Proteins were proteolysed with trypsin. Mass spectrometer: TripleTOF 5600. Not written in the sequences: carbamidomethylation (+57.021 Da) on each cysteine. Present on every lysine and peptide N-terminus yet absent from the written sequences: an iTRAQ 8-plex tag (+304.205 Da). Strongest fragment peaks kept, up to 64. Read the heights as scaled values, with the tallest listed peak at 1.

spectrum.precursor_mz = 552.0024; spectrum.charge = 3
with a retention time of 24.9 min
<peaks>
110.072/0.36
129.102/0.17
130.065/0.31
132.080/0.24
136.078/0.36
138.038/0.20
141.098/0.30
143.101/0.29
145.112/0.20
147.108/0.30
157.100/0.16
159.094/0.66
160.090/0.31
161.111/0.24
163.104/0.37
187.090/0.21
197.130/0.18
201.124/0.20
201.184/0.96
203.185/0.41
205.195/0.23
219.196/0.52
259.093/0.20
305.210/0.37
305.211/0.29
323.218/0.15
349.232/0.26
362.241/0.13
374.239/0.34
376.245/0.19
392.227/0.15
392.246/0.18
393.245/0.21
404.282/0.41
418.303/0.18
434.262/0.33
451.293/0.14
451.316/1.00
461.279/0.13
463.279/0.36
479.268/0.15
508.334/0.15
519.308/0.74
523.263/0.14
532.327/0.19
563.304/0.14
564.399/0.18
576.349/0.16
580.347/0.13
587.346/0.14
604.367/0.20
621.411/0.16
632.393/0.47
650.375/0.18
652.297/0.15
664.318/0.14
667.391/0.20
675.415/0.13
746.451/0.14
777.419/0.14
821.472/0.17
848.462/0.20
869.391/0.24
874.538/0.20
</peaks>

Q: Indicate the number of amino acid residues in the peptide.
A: The peptide has 9 residues.

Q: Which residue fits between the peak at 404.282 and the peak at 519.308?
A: Observed difference: 115.026. Matching residue: asparagine (N) with deamidation. Residue mass: 115.027.

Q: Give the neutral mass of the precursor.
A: Computed: 1652.985 Da. Method: (m/z − 1.00728) × 3.

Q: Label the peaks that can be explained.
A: 451.32: y_1, 667.39: y_3, 404.28: b_1, 519.31: b_2, 632.39: b_3, 650.38: y_3-NH3, 305.21: intact tag

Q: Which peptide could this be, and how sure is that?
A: VN[Deamidated]IIELDTK
Certainty: 95%
Not ruled out: nothing close

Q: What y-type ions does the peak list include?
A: y1 and y3.